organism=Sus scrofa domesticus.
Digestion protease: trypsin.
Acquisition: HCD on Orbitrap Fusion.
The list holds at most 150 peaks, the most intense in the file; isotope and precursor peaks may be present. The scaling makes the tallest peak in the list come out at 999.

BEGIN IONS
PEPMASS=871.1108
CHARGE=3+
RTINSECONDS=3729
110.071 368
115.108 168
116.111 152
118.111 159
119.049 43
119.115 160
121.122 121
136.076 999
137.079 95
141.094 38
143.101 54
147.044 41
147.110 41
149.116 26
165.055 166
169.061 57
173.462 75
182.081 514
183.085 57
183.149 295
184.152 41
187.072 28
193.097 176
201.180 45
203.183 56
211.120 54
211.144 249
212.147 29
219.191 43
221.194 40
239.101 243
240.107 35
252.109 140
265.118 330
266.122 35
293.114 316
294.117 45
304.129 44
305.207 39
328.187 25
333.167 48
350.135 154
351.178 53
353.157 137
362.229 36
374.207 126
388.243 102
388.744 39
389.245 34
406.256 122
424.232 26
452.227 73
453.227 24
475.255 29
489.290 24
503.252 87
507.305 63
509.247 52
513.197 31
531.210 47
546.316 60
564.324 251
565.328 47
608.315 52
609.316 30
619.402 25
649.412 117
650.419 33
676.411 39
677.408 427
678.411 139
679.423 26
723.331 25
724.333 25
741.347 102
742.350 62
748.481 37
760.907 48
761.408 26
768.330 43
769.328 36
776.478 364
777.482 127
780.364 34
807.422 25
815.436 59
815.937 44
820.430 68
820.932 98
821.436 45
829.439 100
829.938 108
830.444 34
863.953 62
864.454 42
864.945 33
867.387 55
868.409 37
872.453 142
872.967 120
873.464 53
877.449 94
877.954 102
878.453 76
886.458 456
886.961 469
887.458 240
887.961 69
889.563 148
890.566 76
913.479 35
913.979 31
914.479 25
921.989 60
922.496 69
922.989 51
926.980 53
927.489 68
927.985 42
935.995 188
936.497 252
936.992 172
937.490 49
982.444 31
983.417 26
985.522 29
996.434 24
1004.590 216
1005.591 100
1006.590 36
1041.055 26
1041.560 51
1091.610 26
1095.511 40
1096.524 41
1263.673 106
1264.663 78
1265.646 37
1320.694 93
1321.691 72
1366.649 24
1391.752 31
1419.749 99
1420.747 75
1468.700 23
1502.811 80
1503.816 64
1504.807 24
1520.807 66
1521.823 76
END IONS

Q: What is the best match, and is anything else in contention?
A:
- (+304.21)-TTGIVLDSGDGVTHNVPIYEGY	99%

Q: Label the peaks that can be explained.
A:
m/z 110.071: imm. H
m/z 115.108: tag reporter
m/z 116.111: tag reporter
m/z 118.111: tag reporter
m/z 119.115: tag reporter
m/z 121.122: tag reporter
m/z 136.076: imm. Y
m/z 137.079: imm. Y 13C
m/z 169.061: internal EG-H2O
m/z 182.081: y1
m/z 183.085: y1 13C
m/z 183.149: internal PI-CO
m/z 184.152: internal PI-CO 13C
m/z 187.072: internal EG
m/z 211.144: internal PI
m/z 212.147: internal PI 13C
m/z 239.101: y2
m/z 240.107: y2 13C
m/z 252.109: internal HN
m/z 265.118: internal YE-CO
m/z 266.122: internal YE-CO 13C
m/z 293.114: internal YE
m/z 294.117: internal YE 13C
m/z 328.187: internal VLD
m/z 350.135: y3-H2O
m/z 351.178: internal HNV
m/z 353.157: internal THN
m/z 374.207: internal PIY
m/z 406.256: b1
m/z 452.227: internal VTHN
m/z 453.227: internal VTHN 13C
m/z 489.290: b2-H2O
m/z 503.252: internal PIYE
m/z 507.305: b2
m/z 513.197: y4-H2O
m/z 531.210: y4
m/z 546.316: b3-H2O
m/z 564.324: b3
m/z 565.328: b3 13C
m/z 649.412: a4
m/z 650.419: a4 13C
m/z 677.408: b4
m/z 678.411: b4 13C
m/z 723.331: y6-H2O
m/z 741.347: y6
m/z 742.350: y6 13C
m/z 748.481: a5
m/z 776.478: b5
m/z 777.482: b5 13C
m/z 820.430: b14-H2O^2
m/z 820.932: b14-H2O^2 13C
m/z 821.436: b14-H2O^2 13C2
m/z 829.439: b14^2
m/z 829.938: b14^2 13C
m/z 830.444: b14^2 13C2
m/z 877.449: b15-H2O^2
m/z 877.954: b15-H2O^2 13C
m/z 878.453: b15-H2O^2 13C2
m/z 886.458: b15^2
m/z 886.961: b15^2 13C
m/z 887.458: b15^2 13C2
m/z 887.961: b15^2 13C3
m/z 889.563: b6
m/z 890.566: b6 13C
m/z 926.980: b16-H2O^2
m/z 927.489: b16-NH3^2
m/z 927.985: b16-NH3^2 13C
m/z 935.995: b16^2
m/z 936.497: b16^2 13C
m/z 936.992: b16^2 13C2
m/z 937.490: b16^2 13C3
m/z 1004.590: b7
m/z 1005.591: b7 13C
m/z 1006.590: b7 13C2
m/z 1041.055: b18^2
m/z 1041.560: b18^2 13C
m/z 1091.610: b8
m/z 1263.673: b10
m/z 1320.694: b11
m/z 1321.691: b11 13C
m/z 1419.749: b12
m/z 1420.747: b12 13C
m/z 1502.811: b13-H2O
m/z 1503.816: b13-H2O 13C
m/z 1504.807: b13-H2O 13C2
m/z 1520.807: b13

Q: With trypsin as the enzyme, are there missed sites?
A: None present.